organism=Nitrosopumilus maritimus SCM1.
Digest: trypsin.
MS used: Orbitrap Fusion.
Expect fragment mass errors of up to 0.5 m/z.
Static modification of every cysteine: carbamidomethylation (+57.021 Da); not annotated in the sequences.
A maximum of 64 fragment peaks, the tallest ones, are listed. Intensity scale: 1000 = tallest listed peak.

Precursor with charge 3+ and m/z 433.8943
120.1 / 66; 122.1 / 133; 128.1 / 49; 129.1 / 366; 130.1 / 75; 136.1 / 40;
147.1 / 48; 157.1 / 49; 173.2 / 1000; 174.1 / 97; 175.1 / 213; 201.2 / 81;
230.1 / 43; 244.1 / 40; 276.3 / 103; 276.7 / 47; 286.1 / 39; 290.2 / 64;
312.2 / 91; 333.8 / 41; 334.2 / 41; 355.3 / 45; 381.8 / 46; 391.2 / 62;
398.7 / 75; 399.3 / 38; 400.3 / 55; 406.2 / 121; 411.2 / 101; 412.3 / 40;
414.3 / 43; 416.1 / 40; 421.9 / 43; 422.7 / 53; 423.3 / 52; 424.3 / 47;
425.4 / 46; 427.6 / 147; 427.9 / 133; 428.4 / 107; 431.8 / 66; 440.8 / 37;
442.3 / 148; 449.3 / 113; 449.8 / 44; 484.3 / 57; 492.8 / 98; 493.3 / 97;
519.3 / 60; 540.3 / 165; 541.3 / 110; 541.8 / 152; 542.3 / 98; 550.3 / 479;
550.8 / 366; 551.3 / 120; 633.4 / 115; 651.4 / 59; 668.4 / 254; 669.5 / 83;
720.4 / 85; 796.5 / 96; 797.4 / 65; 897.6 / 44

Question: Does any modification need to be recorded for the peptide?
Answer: No, none.

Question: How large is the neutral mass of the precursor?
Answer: Taking the proton mass 1.00728 off the m/z and then multiplying by 3 gives 1298.661 Da.

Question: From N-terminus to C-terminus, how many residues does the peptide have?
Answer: Number of residues: 11.

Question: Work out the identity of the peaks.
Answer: 173.2 -> a_2, 175.1 -> y_1, 201.2 -> b_2, 312.2 -> y_2, 398.7 -> y_6^2, 411.2 -> y_3, 427.9 -> p-H2O^3, 449.3 -> y_7^2, 492.8 -> y_8^2, 540.3 -> y_4, 550.3 -> y_9^2, 651.4 -> y_5-NH3, 668.4 -> y_5, 669.5 -> y_5 iso1, 796.5 -> y_6, 897.6 -> y_7

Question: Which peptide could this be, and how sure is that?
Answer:
  SIDSTKQEVHR (prob. 99%)